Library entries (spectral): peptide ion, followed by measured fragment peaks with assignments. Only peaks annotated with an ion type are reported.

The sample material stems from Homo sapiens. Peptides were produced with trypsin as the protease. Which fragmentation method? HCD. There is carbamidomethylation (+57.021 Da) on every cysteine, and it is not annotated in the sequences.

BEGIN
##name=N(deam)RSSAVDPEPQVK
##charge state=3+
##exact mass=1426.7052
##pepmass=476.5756
101.071 ... 0.04 immonium Q
102.055 ... 0.07 immonium E
129.102 ... 0.16 y1-H2O
130.087 ... 0.10 y1-NH3
147.113 ... 0.17 y1
185.092 ... 0.06 int DP-CO
198.123 ... 0.04 int PQ-CO
199.108 ... 0.26 int PE-CO
213.087 ... 0.05 int DP
215.103 ... 0.11 int VD
226.119 ... 0.31 int PQ
227.103 ... 0.21 int PE
236.150 ... 0.04 y4++
246.181 ... 0.11 y2
254.126 ... 0.07 b2-H2O
255.109 ... 0.17 b2-NH3
272.135 ... 0.24 b2
325.187 ... 0.17 int PQV
342.144 ... 0.06 b3-NH3
349.198 ... 0.36 y6++
359.167 ... 0.10 b3
428.189 ... 0.07 b4-H2O
452.215 ... 0.06 int PEPQ
471.293 ... 1.00 y4
499.226 ... 0.23 b5-H2O
500.213 ... 0.08 b5-NH3
517.237 ... 0.17 b5
551.283 ... 0.06 int PEPQV
582.325 ... 0.13 y5-H2O
599.278 ... 0.05 b6-NH3
600.334 ... 0.09 y5
697.389 ... 0.46 y6
731.332 ... 0.06 b7
812.416 ... 0.08 y7
END
Certainty: 98%

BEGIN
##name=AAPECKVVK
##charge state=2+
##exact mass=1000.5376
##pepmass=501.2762
115.087 ... 0.30 a2
129.103 ... 0.23 y1-H2O
130.087 ... 0.10 y1-NH3
141.102 ... 0.02 int AP-CO
143.082 ... 0.19 b2
147.113 ... 0.19 y1
169.098 ... 0.02 int AP
199.108 ... 0.11 int PE-CO
227.103 ... 0.10 int PE
246.181 ... 0.06 y2
289.134 ... 0.04 int CK
345.249 ... 0.03 y3
387.134 ... 0.04 int PEC
388.201 ... 0.04 int CKV
421.234 ... 0.10 y7-H2O++
430.239 ... 1.00 y7++
465.759 ... 0.05 y8++
473.345 ... 0.02 y4
487.272 ... 0.04 int CKVV
515.229 ... 0.10 int PECK
517.243 ... 0.02 int ECKV
614.297 ... 0.13 int PECKV
633.376 ... 0.18 y5
713.365 ... 0.14 int PECKVV
744.404 ... 0.02 y6-H2O
756.367 ... 0.02 b7
762.418 ... 0.17 y6
859.471 ... 0.25 y7
END
Certainty: 99%